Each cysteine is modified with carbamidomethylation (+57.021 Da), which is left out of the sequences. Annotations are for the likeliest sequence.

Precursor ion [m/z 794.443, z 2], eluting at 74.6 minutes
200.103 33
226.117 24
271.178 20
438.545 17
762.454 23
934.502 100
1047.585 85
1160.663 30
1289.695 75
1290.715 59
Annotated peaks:
  762.454 y6
  934.502 y8
  1047.585 y9
  1160.663 y10
  1289.695 y11
  200.103 b3
Best hit: AAGVEIIGDVELFVR
Est. probability: 90%
Mods: none; Chemical formula: C72H118N18O22; Monoisotopic mass: 1586.8668 Da; Share of listed intensity explained: 74%; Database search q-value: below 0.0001; Protein: UDP-N-acetylmuramoylalanine--D-glutamate ligase (murD, Q57C76); Species: Brucella abortus; Residues whose order the peaks leave open: A1-G3, G8-D9, V10-R15

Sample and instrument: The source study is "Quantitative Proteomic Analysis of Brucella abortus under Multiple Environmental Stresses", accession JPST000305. Species: Brucella abortus. Conditions of this sample: strain: 104-M; material: cells. The enzyme used for digestion was trypsin. The instrument used was Q Exactive.